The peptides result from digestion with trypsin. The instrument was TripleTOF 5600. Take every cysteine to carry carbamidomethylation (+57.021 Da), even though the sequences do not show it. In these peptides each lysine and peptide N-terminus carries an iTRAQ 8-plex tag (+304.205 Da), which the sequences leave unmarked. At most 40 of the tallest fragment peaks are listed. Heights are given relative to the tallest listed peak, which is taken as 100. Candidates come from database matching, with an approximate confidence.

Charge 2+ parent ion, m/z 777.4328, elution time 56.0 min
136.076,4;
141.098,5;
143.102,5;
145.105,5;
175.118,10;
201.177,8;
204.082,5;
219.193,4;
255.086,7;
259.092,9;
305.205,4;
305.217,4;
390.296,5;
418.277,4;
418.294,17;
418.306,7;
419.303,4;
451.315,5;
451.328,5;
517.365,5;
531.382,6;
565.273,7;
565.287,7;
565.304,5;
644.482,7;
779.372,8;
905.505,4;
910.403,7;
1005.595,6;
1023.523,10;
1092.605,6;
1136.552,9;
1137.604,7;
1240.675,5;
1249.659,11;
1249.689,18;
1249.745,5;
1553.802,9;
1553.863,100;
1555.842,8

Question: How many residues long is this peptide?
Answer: The peptide is 10 residues long.

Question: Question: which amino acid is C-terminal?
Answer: It is arginine (R).

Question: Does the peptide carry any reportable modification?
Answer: No modifications to list.

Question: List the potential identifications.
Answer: LLLMVDNFER
Estimated confidence: 0.99

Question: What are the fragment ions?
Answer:
mz,ion
175.12,y1
390.30,a1
418.29,b1
531.38,b2
565.27,y4
779.37,y6
910.40,y7
1553.86,parent

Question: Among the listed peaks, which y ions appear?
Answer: y1, y4, y6 and y7.

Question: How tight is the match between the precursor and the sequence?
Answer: The deviation from the calculated m/z of 777.4368 is -5.1 ppm.

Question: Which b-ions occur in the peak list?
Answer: b1 and b2.